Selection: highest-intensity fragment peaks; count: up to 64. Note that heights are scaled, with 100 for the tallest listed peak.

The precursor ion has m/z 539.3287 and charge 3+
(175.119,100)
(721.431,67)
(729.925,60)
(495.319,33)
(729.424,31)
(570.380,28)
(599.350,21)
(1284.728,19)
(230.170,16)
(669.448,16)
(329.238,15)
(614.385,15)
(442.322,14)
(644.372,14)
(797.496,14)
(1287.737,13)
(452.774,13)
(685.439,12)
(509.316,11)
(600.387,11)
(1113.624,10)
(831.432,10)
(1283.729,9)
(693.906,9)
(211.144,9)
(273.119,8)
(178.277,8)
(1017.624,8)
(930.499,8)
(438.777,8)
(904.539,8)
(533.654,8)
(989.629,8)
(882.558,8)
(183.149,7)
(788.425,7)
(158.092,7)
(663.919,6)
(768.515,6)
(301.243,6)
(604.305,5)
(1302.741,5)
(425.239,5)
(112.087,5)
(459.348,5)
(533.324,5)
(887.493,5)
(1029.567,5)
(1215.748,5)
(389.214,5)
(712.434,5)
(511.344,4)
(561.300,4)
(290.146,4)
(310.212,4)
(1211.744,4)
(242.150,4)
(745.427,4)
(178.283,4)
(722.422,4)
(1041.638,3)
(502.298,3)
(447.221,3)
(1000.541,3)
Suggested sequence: no confident match

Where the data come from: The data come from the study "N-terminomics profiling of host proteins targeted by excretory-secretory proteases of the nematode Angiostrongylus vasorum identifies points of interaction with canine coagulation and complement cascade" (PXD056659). Organisms in this study: Canis lupus familiaris and Angiostrongylus vasorum. Cleavage enzyme: trypsin. Run on Orbitrap Fusion Lumos, fragmented with HCD.